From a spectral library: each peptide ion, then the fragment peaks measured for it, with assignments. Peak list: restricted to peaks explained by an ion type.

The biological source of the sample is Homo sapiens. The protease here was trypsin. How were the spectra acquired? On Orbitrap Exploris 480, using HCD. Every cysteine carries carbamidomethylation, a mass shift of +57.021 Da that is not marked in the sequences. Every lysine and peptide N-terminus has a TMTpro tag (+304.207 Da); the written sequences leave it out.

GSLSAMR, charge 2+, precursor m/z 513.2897
m=112.087 i=0.141 "immonium R-NH3"
m=157.108 i=0.037 "y1-H2O"
m=158.092 i=0.253 "y1-NH3"
m=175.119 i=1.000 "y1"
m=270.145 i=0.032 "SLS-H2O internal"
m=288.155 i=0.027 "SLS internal"
m=289.132 i=0.232 "y2-NH3"
m=305.214 i=0.045 "tag ion"
m=306.159 i=0.083 "y2"
m=359.192 i=0.030 "SLSA internal"
m=360.169 i=0.053 "y3-NH3"
m=362.237 i=0.058 "b1"
m=377.196 i=0.076 "y3"
m=421.272 i=0.030 "a2"
m=447.201 i=0.050 "y4-NH3"
m=449.267 i=0.189 "b2"
m=464.227 i=0.071 "y4"
m=534.356 i=0.055 "a3"
m=562.352 i=0.171 "b3"
m=577.312 i=0.066 "y5"
m=621.388 i=0.031 "a4"
m=631.373 i=0.164 "b4-H2O"
m=649.383 i=0.316 "b4"
m=664.342 i=0.044 "y6"
m=692.425 i=0.064 "a5"
m=702.410 i=0.080 "b5-H2O"
m=720.420 i=0.226 "b5"
Reliability: very strong, 99%